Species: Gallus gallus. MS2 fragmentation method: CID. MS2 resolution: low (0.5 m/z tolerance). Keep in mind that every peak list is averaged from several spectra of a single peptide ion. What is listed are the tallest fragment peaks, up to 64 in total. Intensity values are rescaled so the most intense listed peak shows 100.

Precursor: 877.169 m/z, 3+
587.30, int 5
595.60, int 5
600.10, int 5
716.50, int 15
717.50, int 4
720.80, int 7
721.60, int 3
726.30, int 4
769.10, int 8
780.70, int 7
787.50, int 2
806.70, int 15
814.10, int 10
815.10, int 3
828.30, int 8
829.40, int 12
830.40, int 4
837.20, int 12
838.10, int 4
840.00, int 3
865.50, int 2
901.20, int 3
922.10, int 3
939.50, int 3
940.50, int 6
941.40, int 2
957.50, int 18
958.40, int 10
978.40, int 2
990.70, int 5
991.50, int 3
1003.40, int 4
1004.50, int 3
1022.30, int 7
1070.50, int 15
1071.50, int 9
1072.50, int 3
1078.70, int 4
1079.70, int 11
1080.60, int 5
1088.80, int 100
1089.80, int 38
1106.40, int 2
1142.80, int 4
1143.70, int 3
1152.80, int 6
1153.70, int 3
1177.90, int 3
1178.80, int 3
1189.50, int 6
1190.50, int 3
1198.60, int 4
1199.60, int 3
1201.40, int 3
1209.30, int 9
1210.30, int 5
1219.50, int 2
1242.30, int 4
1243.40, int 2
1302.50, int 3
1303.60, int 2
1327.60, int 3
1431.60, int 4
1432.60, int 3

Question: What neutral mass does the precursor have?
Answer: It is 2628.485 Da, since (m/z − 1.00728) × 3 gives that value.

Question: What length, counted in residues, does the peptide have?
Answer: The peptide has 24 residues.

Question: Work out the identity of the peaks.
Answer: y6 at 587.30 | y8 at 829.40 | y9 at 957.50 | y10 at 1070.50 | y11 at 1198.60 | y15^2 at 814.10 | y17^2 at 922.10 | y20^2 at 1088.80 | y21^3 at 769.10 | y22^2 at 1209.30 | y22^3 at 806.70 | b7 at 787.50 | b13^2 at 716.50 | b15^2 at 837.20 | b19^2 at 1078.70 | b23^2 at 1242.30 | y9-H2O at 939.50 | y9-NH3 at 940.50 | y20-H2O^2 at 1079.70 | y8 13C at 830.40 | y9-NH3 13C at 941.40 | y9 13C at 958.40 | y10 13C at 1071.50 | y11 13C at 1199.60

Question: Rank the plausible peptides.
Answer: IVLKPVHTDADIEKIQLEIQAGAK, 99%

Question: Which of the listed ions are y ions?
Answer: y6, y8, y9, y10, y11, y15, y17, y20, y21 and y22.

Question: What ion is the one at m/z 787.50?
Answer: m/z: 787.50 | Ion: b7 | Description: the first 7 residues (IVLKPVH), charge 1+